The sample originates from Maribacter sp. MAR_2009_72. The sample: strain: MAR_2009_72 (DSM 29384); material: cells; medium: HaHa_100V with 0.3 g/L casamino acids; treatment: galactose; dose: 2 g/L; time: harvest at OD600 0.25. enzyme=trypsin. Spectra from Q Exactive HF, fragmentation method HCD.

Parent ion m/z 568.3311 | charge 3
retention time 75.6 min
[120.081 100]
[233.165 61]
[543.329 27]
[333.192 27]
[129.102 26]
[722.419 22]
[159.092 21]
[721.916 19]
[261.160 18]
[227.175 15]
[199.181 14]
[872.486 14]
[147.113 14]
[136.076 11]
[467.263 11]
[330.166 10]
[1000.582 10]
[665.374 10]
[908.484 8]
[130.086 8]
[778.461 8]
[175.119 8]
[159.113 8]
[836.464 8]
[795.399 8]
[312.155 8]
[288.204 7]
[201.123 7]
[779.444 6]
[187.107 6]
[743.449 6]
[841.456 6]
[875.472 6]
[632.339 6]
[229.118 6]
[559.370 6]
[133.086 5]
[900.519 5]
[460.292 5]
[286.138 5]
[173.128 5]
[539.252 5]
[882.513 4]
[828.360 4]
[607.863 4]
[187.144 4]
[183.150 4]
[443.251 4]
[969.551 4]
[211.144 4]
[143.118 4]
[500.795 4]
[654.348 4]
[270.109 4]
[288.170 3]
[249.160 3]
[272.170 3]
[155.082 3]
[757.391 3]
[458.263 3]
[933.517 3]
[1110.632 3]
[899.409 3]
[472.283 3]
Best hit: FLIDTLKETVPIWK - almost certain, 99%
Molecular formula: C83H131N17O21
Monoisotopic mass: 1701.9705 Da
Mass error: +0.5 ppm
Matched intensity: 72%
Bonds covered: 10 of 13
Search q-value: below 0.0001
Measured neutral mass: 1701.971 Da
Order not fixed by the main ion series: T5-L6, T9-V10, P11-I12
Marked peaks:
m/z 147.113: y1
m/z 333.192: y2
m/z 543.329: y4
m/z 272.170: y4²⁺
m/z 743.449: y6
m/z 872.486: y7
m/z 1000.582: y8
m/z 500.795: y8²⁺
m/z 607.863: y10²⁺
m/z 665.374: y11²⁺
m/z 721.916: y12²⁺
m/z 778.461: y13²⁺
m/z 261.160: b2
m/z 129.102: y1-H2O
m/z 130.086: y1-NH3
m/z 233.165: a2
m/z 173.128: int TV-CO
m/z 183.150: int PI-CO
m/z 199.181: int LI-CO
m/z 201.123: int TV
m/z 211.144: int PI
m/z 227.175: int LI
m/z 229.118: int ID
m/z 312.155: int IDT-H2O
m/z 330.166: int IDT
m/z 443.251: int LIDT
m/z 458.263: int DTLK
m/z 120.081: imm F
m/z 159.092: imm W
m/z 722.419: y12²⁺ M+1